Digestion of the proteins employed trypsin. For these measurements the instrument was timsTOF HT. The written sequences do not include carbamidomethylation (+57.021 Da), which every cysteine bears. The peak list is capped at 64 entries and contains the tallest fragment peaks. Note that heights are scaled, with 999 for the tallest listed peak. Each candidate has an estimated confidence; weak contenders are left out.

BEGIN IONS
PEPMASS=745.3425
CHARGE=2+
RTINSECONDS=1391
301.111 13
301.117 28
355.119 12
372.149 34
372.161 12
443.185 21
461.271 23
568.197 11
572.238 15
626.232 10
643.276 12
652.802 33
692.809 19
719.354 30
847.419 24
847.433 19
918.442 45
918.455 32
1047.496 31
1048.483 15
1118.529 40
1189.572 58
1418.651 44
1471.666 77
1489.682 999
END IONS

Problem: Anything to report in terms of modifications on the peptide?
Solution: No.

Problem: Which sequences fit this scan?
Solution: ANDAAEAQEEADKK
Confidence: 0.99

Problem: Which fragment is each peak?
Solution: 301.117 b3 | 355.119 b4-NH3 | 372.149 b4 | 443.185 b5 | 461.271 y4 | 572.238 b6 | 626.232 b7-NH3 | 643.276 b7 | 652.802 y12++ | 719.354 y6 | 847.419 y7 | 918.455 y8 | 1047.496 y9 | 1118.529 y10 | 1189.572 y11 | 1418.651 y13 | 1489.682 prec

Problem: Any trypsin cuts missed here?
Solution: Missed cleavage count: 1; located after K13.

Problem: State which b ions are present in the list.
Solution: b3, b4, b5, b6 and b7.

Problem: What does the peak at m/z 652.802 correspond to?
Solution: Identity of m/z 652.802: y12++ - the last 12 residues (DAAEAQEEADKK), charge 2+.